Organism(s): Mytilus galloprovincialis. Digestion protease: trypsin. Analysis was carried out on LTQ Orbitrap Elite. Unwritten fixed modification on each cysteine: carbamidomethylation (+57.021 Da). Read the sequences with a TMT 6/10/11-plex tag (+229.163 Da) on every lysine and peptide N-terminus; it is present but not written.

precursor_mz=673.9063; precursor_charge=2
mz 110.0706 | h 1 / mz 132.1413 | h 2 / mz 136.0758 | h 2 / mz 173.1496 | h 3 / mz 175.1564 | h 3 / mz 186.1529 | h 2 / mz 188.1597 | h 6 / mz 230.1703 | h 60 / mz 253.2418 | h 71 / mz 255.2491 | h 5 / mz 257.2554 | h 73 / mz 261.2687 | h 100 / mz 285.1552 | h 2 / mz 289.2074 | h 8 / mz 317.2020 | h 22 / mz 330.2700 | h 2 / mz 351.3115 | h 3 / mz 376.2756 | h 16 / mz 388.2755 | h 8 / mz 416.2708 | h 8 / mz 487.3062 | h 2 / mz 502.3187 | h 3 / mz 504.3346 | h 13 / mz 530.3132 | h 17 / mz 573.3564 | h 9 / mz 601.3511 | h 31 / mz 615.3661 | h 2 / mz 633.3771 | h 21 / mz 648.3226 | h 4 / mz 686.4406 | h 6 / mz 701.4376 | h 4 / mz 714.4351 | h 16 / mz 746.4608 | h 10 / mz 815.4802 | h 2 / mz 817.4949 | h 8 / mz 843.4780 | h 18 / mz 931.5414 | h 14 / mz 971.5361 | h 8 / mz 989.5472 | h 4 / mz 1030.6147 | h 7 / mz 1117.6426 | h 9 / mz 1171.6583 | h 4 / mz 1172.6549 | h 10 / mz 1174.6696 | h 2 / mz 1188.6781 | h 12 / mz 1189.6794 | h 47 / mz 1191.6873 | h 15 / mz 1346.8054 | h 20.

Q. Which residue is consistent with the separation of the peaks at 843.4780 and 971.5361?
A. That is a gap of 128.0581, so it matches glutamine (Q) (residue mass 128.0586).

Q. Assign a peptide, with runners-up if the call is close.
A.
1) SVNAIEQK: 99%

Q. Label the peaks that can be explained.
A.
mz,ion
230.1703,tag ion
285.1552,int(VNA)
289.2074,a1
317.2020,b1
376.2756,y1
388.2755,a2
416.2708,b2
487.3062,y2-NH3
502.3187,a3
504.3346,y2
530.3132,b3
573.3564,a4
601.3511,b4
615.3661,y3-H2O
633.3771,y3
686.4406,a5
714.4351,b5
746.4608,y4
815.4802,a6
817.4949,y5
843.4780,b6
931.5414,y6
971.5361,b7
1030.6147,y7
1346.8054,precursor